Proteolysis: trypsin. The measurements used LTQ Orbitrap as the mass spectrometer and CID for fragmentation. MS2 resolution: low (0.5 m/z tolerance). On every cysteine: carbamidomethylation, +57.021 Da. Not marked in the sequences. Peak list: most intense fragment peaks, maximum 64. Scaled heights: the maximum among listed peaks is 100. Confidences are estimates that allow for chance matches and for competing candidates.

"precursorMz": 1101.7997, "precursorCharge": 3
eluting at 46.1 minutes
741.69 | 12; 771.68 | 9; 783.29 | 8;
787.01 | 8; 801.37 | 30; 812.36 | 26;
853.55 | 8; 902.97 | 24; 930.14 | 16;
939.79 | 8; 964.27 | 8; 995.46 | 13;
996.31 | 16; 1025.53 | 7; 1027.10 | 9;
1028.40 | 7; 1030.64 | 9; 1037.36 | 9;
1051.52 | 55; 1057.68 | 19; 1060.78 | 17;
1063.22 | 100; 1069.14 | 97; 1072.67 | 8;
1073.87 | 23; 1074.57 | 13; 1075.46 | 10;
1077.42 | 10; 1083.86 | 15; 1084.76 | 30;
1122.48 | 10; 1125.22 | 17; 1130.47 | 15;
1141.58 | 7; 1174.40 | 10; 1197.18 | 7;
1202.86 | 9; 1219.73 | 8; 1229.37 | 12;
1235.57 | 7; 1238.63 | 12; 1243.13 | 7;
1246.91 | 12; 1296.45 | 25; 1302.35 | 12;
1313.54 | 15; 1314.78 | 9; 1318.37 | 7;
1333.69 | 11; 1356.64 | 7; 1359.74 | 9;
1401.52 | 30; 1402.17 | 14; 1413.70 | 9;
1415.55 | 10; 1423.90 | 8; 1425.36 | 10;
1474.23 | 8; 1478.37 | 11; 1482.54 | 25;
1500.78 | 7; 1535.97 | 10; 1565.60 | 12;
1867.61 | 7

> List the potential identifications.
QDITQLEESIRADT(ph)PS(ph)GDEQEPNGALDSK
Match probability: 90%

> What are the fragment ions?
783.29 = y_8-H2O, 801.37 = y_8, 812.36 = y_15++, 902.97 = y_16++, 930.14 = y_9, 996.31 = y_18++, 1069.14 = precursor-H3PO4+++, 1073.87 = y_19++, 1130.47 = y_20++, 1174.40 = y_21++, 1202.86 = b_21-H3PO4++, 1238.63 = y_22++, 1243.13 = b_21-H2O++, 1296.45 = b_11-NH3, 1302.35 = y_12, 1313.54 = b_11, 1356.64 = a_12, 1359.74 = y_24++ or y_13, 1423.90 = y_25++, 1474.23 = y_26++, 1478.37 = b_26++, 1482.54 = b_13-NH3, 1535.97 = b_27++